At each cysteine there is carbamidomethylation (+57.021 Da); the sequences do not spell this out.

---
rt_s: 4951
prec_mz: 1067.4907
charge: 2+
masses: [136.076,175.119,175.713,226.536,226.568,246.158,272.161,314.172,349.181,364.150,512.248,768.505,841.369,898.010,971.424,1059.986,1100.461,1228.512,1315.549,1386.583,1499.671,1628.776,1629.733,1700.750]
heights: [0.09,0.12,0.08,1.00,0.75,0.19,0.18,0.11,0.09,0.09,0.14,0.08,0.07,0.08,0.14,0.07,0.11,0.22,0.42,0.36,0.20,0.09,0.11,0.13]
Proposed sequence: SALYAELASGAETGWDYSSR (prob. 99%)
Modified residues: none; Mass error: +0.8 ppm; Intensity explained: 48%; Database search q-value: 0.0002
Assigned peaks: 175.119 y1; 349.181 y3; 512.248 y4; 971.424 y8; 1100.461 y9; 1228.512 y11; 1315.549 y12; 1386.583 y13; 1499.671 y14; 272.161 b3; 841.369 y16-H2O++; 314.172 int. AEL; 364.150 int. YAE; 136.076 Y immonium

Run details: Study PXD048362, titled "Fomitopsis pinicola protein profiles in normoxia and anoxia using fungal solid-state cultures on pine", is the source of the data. Species of origin: Fomitopsis pinicola. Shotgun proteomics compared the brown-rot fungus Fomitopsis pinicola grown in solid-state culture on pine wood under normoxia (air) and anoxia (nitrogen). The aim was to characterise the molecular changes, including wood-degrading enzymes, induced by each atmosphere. The protein sample was treated with trypsin for digestion. Acquisition instrument: Orbitrap Exploris 480.